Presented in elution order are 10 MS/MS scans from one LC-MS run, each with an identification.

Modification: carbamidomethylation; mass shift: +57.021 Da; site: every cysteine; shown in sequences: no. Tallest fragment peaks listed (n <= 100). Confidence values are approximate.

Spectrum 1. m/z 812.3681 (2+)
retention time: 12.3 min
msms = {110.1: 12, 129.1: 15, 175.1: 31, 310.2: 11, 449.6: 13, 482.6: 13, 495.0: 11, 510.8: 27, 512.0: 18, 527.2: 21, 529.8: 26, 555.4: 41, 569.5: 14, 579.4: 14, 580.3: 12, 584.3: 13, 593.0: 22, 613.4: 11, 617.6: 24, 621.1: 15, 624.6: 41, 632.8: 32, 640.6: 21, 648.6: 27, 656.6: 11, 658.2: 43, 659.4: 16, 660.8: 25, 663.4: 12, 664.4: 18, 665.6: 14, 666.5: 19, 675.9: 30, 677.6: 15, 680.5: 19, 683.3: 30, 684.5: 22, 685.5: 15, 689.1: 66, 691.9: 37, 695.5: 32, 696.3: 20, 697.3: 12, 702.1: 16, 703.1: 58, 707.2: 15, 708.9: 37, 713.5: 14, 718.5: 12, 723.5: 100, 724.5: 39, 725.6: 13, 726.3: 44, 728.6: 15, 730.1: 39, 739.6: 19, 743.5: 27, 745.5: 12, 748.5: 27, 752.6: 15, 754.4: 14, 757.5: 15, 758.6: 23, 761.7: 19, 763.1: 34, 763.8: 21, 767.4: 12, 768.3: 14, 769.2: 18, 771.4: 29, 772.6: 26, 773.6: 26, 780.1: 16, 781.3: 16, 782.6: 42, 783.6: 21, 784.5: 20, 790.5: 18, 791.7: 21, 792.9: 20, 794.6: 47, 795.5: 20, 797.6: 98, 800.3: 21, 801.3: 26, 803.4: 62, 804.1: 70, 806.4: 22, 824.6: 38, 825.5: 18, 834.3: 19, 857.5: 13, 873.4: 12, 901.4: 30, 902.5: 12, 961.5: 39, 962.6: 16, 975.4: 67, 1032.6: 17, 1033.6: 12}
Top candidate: TGDASCAHTPVGGTHR
P(correct): 0.99
Annotated peaks: 175.1 y1 +R, 527.2 y5, 723.5 y7 +PV, 824.6 y8 +T, 961.5 y9 +H, 1032.6 y10 +A, 675.9 y13^2 +ASC, 663.4 b7, 800.3 b8 +H, 901.4 b9 +T, 803.4 parent-H2O^2, 110.1 Imm-H, 724.5 y7+i, 825.5 y8+i, 902.5 b9+i, 962.6 y9+i, 1033.6 y10+i

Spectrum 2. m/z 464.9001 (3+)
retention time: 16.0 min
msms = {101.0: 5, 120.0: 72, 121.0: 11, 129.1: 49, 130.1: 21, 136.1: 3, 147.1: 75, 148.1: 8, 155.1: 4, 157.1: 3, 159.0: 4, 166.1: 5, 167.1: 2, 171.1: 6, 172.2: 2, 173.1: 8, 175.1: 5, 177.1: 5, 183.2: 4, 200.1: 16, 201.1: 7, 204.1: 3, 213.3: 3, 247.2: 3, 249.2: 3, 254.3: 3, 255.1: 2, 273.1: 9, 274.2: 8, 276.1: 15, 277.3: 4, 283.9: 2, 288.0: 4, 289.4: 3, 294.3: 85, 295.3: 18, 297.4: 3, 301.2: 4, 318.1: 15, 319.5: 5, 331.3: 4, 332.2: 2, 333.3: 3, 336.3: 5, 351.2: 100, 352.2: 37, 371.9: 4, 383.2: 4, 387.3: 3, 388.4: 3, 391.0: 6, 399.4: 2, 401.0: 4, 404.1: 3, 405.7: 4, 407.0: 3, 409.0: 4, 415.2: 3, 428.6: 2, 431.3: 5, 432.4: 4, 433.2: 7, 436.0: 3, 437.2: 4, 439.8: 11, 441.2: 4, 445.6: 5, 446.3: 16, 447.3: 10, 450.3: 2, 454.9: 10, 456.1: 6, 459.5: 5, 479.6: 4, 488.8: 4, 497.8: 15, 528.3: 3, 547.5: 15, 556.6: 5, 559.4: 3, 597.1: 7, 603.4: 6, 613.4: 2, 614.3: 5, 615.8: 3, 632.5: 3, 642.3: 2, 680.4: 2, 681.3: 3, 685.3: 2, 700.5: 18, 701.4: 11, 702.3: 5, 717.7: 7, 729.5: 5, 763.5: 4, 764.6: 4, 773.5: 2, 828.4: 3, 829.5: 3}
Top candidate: EAVVEYQQDRR
P(correct): 0.99
Annotated peaks: 175.1 y1 +R, 331.3 y2 +R, 446.3 y3 +D, 497.8 y7^2, 547.5 y8^2 +V, 200.1 b4^2, 528.3 b5 +E, 136.1 Imm-Y

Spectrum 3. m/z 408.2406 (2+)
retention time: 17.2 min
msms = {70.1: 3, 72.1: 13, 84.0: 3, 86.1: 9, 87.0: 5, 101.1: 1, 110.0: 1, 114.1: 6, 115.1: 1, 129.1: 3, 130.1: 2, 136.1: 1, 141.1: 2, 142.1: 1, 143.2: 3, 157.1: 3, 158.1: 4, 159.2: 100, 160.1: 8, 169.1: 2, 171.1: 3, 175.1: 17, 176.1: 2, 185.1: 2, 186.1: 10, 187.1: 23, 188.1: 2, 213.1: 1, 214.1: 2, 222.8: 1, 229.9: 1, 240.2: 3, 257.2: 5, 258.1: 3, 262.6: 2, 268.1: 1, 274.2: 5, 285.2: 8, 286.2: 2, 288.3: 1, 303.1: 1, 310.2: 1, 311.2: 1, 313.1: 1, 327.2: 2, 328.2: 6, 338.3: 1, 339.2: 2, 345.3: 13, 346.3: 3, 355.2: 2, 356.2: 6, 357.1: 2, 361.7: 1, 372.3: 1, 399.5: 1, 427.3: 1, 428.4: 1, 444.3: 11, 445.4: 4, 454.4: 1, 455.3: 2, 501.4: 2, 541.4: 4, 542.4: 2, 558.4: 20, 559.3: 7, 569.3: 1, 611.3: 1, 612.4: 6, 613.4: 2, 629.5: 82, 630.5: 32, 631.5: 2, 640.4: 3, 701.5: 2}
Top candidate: SVANVAVR
P(correct): 0.99
Annotated peaks: 175.1 y1 +R, 274.2 y2 +V, 345.3 y3 +A, 444.3 y4 +V, 558.4 y5 +N, 629.5 y6 +A, 187.1 b2 +SV, 258.1 b3 +A, 157.1 y1-H2O, 158.1 y1-NH3, 257.2 y2-NH3, 327.2 y3-H2O, 328.2 y3-NH3, 541.4 y5-NH3, 612.4 y6-NH3, 240.2 b3-H2O, 159.2 a2, 72.1 Imm-V, 445.4 y4+i, 559.3 y5+i, 613.4 y6-NH3+i, 630.5 y6+i

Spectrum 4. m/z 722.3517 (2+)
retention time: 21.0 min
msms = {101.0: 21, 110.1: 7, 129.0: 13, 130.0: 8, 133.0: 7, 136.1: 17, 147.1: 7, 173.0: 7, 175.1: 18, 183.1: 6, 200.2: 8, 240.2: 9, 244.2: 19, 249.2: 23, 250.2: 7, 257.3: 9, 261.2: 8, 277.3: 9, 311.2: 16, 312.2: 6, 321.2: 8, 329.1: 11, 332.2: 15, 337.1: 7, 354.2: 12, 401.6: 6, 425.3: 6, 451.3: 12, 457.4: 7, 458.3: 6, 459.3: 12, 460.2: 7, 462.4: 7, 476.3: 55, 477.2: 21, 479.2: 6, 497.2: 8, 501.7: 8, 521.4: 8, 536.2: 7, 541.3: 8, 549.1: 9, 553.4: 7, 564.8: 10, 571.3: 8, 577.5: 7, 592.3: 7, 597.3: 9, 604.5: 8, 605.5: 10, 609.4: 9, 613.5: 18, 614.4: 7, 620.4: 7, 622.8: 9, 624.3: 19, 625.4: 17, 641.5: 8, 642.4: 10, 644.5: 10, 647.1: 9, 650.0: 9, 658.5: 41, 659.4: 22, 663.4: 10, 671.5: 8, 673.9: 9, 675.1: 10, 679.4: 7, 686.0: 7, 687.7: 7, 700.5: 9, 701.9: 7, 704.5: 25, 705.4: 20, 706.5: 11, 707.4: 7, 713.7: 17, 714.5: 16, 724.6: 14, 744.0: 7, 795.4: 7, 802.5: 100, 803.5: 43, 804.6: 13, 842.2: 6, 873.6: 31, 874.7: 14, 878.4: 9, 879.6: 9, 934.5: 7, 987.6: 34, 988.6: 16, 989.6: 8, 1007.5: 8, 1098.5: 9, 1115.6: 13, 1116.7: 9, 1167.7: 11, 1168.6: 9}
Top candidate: EAQQNAPTQPGFR
P(correct): 0.99
Annotated peaks: 175.1 y1 +R, 476.3 y4 +PGF, 604.5 y5 +Q, 705.4 y6 +T, 802.5 y7 +P, 873.6 y8 +A, 987.6 y9 +N, 1115.6 y10 +Q, 329.1 b3 +EAQ, 457.4 b4 +Q, 571.3 b5 +N, 642.4 b6 +A, 459.3 y4-NH3, 183.1 b2-H2O, 311.2 b3-H2O, 553.4 b5-H2O, 624.3 b6-H2O, 713.7 parent-H2O^2, 477.2 y4+i, 706.5 y6+i, 803.5 y7+i, 874.7 y8+i, 988.6 y9+i, 1116.7 y10+i

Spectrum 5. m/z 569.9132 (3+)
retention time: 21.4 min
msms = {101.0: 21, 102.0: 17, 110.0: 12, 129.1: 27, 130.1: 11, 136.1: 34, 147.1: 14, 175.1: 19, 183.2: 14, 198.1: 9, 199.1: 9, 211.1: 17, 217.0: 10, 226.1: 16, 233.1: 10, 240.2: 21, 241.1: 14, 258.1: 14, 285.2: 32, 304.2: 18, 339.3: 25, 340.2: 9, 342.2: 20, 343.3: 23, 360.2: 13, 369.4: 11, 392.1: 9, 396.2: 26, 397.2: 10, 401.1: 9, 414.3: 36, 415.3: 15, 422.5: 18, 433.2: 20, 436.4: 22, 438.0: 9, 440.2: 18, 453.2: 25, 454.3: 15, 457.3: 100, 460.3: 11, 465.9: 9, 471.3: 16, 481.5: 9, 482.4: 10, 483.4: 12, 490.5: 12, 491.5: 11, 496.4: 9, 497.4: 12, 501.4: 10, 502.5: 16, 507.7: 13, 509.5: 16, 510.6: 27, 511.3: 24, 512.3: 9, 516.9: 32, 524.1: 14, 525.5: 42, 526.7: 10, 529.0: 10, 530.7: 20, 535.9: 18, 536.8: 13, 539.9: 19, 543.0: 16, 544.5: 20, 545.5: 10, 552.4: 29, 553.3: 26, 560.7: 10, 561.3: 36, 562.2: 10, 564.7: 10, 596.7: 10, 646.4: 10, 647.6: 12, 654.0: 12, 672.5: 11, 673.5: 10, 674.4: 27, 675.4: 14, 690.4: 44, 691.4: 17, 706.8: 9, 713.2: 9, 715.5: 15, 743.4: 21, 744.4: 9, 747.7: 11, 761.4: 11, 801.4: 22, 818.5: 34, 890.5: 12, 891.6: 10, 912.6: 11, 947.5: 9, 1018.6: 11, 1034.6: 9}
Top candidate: HFEPYSEQEQEER
P(correct): 0.99
Annotated peaks: 175.1 y1 +R, 304.2 y2 +E, 433.2 y3 +E, 561.3 y4 +Q, 690.4 y5 +E, 818.5 y6 +Q, 947.5 y7 +E, 1034.6 y8 +S, 285.2 b2 +HF, 414.3 b3 +E, 511.3 b4 +P, 674.4 b5 +Y, 761.4 b6 +S, 1018.6 b8 +EQ, 396.2 b3-H2O, 136.1 Imm-Y, 512.3 b4+i, 562.2 y4+i, 675.4 b5+i, 691.4 y5+i

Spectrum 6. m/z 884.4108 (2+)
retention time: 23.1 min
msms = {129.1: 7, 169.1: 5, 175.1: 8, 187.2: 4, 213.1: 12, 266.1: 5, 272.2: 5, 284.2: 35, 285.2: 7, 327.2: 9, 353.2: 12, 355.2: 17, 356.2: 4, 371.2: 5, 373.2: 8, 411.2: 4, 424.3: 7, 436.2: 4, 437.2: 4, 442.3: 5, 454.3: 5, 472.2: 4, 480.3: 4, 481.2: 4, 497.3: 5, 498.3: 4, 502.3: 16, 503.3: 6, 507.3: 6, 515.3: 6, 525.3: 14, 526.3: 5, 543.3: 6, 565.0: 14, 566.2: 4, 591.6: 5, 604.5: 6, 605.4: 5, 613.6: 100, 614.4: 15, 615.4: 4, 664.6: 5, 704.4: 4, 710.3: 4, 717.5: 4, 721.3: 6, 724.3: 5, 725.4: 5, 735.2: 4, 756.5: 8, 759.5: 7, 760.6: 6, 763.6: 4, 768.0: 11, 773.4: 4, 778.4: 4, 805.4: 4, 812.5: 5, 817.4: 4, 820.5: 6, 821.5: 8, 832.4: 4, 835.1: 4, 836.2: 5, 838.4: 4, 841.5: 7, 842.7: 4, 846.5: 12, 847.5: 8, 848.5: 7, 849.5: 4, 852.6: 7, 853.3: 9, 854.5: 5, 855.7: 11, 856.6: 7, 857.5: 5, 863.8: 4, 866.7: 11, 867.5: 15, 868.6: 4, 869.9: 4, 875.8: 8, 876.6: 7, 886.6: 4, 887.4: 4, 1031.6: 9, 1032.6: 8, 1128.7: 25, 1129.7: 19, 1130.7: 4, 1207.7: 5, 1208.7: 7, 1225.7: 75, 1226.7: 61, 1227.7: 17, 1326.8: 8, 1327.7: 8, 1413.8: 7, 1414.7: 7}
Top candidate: APDASTPPGQSAADETPR
P(correct): 0.99
Annotated peaks: 175.1 y1 +R, 272.2 y2 +P, 373.2 y3 +T, 502.3 y4 +E, 759.5 y7 +AAD, 846.5 y8 +S, 1031.6 y10 +GQ, 1128.7 y11 +P, 565.0 y11^2, 1225.7 y12 +P, 613.6 y12^2, 1326.8 y13 +T, 1413.8 y14 +S, 169.1 b2 +AP, 284.2 b3 +D, 355.2 b4 +A, 442.3 b5 +S, 543.3 b6 +T, 1207.7 y12-H2O, 1208.7 y12-NH3, 266.1 b3-H2O, 424.3 b5-H2O, 525.3 b6-H2O, 327.2 a4, 515.3 a6, 875.8 parent-H2O^2, 503.3 y4+i, 526.3 b6-H2O+i, 847.5 y8+i, 1129.7 y11+i, 1226.7 y12+i, 1327.7 y13+i, 1414.7 y14+i

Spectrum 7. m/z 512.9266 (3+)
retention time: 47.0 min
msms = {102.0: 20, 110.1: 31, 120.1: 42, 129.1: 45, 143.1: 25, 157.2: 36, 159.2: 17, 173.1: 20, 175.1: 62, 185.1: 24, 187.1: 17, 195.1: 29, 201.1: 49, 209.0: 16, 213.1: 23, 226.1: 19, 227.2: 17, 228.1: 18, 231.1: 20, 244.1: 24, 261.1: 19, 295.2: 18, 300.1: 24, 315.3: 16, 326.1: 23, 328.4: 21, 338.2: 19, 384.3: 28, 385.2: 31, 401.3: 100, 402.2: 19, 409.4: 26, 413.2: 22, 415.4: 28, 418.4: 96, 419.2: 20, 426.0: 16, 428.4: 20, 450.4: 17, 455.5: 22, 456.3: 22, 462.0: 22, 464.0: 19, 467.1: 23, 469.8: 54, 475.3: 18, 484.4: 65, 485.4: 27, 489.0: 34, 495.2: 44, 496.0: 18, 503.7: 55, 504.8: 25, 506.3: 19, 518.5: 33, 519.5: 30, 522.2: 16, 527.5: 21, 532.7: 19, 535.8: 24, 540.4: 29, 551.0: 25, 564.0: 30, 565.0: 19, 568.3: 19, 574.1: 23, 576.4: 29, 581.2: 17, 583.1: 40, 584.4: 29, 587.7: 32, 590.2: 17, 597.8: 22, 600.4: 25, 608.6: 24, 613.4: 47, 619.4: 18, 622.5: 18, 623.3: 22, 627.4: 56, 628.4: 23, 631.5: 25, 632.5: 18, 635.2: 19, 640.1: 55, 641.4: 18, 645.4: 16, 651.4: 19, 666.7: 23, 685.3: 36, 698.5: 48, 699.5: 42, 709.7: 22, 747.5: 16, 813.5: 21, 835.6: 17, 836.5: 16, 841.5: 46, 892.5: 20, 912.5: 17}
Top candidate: EENESLHALLPER
P(correct): 0.99
Annotated peaks: 175.1 y1 +R, 401.3 y3 +PE, 627.4 y5 +LL, 698.5 y6 +A, 835.6 y7 +H, 418.4 y7^2, 518.5 y9^2 +SL, 583.1 y10^2 +E, 640.1 y11^2 +N, 157.2 y1-H2O, 231.1 a2, 110.1 Imm-H, 402.2 y3+i, 628.4 y5+i

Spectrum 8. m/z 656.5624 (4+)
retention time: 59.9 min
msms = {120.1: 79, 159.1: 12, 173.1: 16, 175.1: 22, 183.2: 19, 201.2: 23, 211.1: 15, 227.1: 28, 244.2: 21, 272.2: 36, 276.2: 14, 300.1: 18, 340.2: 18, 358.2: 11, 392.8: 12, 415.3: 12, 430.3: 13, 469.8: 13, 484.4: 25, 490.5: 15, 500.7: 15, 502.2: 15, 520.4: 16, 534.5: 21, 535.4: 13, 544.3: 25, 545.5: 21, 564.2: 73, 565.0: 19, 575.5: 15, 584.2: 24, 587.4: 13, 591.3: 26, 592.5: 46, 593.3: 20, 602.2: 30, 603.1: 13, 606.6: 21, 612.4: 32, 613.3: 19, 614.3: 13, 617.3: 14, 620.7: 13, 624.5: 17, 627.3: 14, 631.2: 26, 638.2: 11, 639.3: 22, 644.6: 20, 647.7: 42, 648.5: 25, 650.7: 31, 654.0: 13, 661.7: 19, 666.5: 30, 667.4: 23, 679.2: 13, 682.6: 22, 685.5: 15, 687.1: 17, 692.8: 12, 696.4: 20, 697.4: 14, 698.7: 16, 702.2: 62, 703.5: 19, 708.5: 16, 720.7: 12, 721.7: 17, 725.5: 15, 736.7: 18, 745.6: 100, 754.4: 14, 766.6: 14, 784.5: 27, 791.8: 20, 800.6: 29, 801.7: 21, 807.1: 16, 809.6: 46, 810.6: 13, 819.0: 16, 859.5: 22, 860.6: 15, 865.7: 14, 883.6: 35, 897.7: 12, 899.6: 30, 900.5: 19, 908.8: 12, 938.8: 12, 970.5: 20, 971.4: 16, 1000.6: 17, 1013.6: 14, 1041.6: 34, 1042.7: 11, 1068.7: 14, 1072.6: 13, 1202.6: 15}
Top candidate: EVFGSPLEFQSAEDSTDSSGLHKR
P(correct): 0.99
Annotated peaks: 175.1 y1 +R, 784.5 y7, 899.6 y8 +D, 1000.6 y9 +T, 1202.6 y11 +DS, 666.5 y12^2 +E, 745.6 y14^2 +SA, 809.6 y15^2 +Q, 617.3 b6, 859.5 b8 +LE, 592.5 y5-H2O, 211.1 b2-H2O, 358.2 b3-H2O, 502.2 b5-H2O, 201.2 a2, 120.1 Imm-F, 593.3 y5-H2O+i, 860.6 b8+i, 900.5 y8+i

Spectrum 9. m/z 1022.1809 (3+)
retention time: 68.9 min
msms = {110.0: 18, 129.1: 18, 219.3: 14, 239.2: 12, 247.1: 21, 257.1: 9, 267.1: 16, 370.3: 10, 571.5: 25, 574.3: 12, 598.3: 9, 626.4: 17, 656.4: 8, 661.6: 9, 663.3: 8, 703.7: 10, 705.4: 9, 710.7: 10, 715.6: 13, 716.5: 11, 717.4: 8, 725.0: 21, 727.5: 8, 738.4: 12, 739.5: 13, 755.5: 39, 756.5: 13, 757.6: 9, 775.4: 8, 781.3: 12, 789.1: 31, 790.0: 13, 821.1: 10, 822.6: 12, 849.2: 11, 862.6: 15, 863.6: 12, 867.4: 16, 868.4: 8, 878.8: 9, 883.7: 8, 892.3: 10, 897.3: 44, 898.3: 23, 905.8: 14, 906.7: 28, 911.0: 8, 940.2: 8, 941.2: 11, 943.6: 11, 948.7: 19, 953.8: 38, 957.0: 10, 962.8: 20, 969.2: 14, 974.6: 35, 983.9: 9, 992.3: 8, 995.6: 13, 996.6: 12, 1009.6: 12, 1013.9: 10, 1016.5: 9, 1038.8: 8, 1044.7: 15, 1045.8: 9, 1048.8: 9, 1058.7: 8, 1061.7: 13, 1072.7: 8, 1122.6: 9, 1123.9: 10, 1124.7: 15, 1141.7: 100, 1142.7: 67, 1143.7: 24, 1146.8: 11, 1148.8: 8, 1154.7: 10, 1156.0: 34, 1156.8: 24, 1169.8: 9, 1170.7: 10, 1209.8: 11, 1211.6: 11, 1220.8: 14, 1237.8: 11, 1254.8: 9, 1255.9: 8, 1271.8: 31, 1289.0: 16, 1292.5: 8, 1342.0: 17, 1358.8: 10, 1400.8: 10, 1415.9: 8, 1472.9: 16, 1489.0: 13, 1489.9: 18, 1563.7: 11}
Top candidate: VFIEHEPGNSVTHEFSLPPELTEAEKK
P(correct): 0.90
Annotated peaks: 705.4 y6, 1044.7 y9 +PEL, 1141.7 y10 +P, 571.5 y10^2, 1254.8 y11 +L, 1342.0 y12 +S, 1489.0 y13 +F, 1156.0 y21^2, 1289.0 y23^2 +HE, 247.1 b2 +VF, 626.4 b5 +IEH, 755.5 b6 +E, 1209.8 b11, 789.1 b14^2 +THE, 862.6 b15^2 +F, 962.8 b17^2 +SL, 1237.8 y11-NH3, 715.6 b13-H2O^2, 897.3 b16-H2O^2, 953.8 b17-H2O^2, 219.3 a2, 1016.5 parent-H2O^3, 110.0 Imm-H, 756.5 b6+i, 1045.8 y9+i, 1142.7 y10+i, 1255.9 y11+i

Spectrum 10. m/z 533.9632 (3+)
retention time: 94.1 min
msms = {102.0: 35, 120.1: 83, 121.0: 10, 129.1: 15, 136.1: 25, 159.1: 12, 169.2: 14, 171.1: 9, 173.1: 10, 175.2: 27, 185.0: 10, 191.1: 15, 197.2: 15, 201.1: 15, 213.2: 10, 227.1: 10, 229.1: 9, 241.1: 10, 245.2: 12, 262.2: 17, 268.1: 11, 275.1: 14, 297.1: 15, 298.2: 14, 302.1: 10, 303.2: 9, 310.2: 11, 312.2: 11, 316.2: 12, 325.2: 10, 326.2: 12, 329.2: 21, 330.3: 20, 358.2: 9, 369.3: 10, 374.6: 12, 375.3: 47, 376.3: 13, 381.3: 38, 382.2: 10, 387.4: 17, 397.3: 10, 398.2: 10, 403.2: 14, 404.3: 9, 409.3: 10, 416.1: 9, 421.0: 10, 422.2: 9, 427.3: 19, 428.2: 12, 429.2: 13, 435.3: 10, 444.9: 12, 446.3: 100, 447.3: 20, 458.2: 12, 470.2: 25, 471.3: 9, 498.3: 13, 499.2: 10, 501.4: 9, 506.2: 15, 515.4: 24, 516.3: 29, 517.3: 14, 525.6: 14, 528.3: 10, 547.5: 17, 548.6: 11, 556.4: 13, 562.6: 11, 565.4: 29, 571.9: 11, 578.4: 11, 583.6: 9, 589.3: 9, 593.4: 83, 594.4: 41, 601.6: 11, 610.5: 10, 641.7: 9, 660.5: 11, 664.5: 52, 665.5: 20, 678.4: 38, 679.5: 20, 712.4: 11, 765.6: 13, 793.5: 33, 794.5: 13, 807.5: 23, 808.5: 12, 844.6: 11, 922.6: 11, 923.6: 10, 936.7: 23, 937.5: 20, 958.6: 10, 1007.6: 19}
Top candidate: APVLPSLEEAFALSR
P(correct): 0.98
Annotated peaks: 175.2 y1 +R, 262.2 y2 +S, 375.3 y3 +L, 446.3 y4 +A, 593.4 y5 +F, 664.5 y6 +A, 793.5 y7 +E, 397.3 y7^2, 922.6 y8 +E, 610.5 y11^2 +PSL, 169.2 b2 +AP, 268.1 b3 +V, 381.3 b4 +L, 565.4 b6 +PS, 678.4 b7 +L, 807.5 b8 +E, 936.7 b9 +E, 1007.6 b10 +A, 245.2 y2-NH3, 120.1 Imm-F, 376.3 y3+i, 382.2 b4+i, 447.3 y4+i, 594.4 y5+i, 665.5 y6+i, 679.5 b7+i, 794.5 y7+i, 808.5 b8+i

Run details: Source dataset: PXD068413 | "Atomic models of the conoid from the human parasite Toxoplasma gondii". Sample source (organism): Toxoplasma gondii. The protease used was trypsin. The spectra were recorded on Orbitrap Eclipse. Low-resolution MS/MS; allow 0.5 m/z on fragment masses.